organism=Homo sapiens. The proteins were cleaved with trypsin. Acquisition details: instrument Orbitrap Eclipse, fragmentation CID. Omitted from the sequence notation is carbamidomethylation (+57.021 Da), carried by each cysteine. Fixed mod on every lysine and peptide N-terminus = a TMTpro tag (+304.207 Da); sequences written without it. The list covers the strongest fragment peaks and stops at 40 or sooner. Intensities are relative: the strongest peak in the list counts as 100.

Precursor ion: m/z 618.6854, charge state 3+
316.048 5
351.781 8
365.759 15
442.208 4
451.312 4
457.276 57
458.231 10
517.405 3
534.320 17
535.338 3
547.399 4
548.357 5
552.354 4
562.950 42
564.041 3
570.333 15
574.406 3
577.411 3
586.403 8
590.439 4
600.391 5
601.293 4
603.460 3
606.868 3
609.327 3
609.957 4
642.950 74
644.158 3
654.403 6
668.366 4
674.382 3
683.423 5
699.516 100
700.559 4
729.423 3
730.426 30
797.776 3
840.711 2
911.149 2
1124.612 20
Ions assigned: {"570.33": "y5", "683.42": "y6", "1124.61": "y10", "534.32": "b2", "730.43": "b4"}
Possible peptides:
  TQPVPESQLLPGQR | good
PTMs: only the fixed ones; Chemical formula: C75[13C]7H137N21[15N]2O25; Precursor error: +0.7 ppm; Bond coverage: 4 of 13; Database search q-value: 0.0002; Protein: Isoform 2 of Tyrosine-protein kinase Lyn (LYN, P07948-2); Observed mass: 1853.034 Da; Residues whose order the peaks leave open: T1-Q2, P3-V4, P5-Q8, L10-R14